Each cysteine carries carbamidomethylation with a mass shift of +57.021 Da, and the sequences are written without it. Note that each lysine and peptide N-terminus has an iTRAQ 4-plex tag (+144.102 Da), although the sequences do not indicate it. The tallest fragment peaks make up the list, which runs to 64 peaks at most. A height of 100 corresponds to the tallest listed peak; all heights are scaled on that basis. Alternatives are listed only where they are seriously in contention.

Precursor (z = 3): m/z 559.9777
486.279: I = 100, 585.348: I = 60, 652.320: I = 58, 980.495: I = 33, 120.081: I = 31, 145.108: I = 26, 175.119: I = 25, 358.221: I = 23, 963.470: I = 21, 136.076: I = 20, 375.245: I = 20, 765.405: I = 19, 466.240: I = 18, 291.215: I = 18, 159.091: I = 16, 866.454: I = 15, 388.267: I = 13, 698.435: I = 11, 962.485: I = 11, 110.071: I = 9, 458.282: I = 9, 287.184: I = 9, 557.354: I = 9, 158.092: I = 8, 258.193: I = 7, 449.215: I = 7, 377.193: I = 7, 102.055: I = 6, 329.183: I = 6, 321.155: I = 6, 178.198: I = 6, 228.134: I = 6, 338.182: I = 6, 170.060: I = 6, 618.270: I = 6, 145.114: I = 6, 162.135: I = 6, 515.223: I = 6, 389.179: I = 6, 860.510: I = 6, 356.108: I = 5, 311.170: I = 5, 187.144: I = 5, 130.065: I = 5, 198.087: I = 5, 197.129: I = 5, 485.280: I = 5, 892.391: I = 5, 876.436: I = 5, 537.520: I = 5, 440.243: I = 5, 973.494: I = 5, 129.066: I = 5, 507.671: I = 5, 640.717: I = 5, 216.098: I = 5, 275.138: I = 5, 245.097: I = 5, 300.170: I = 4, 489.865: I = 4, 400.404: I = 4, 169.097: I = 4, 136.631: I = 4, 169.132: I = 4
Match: AAAQVLNTLWQYR, secure
Error: -0.4 ppm; Intensity explained: 68%; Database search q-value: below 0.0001; Protein match: Plakophilin-4 (Pkp4, Q68FH0); Residues: 982-994; Taxon: Mus musculus; Observed mass: 1676.911 Da; Order not fixed by the main ion series: A1-A2
Annotated peaks:
136.076 imm(Y)
145.108 whole tag
158.092 y1-NH3
159.091 imm(W)
175.119 y1
198.087 NT-H2O internal
216.098 NT internal
228.134 QV internal
287.184 b2
300.170 LW internal
311.170 LNT-H2O internal
321.155 y2-NH3
329.183 LNT internal
338.182 y2
358.221 b3
449.215 y3-NH3
458.282 a4
466.240 y3
486.279 b4
557.354 a5
585.348 b5
652.320 y4
698.435 b6
765.405 y5
866.454 y6
962.485 y7-H2O
963.470 y7-NH3
980.495 y7

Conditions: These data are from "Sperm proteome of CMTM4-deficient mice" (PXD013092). organism=Mus musculus. The sample: material: sperm; itraq mix: Cmtm4 knockout and wild type. Proteolysis: trypsin. Measured on Q Exactive.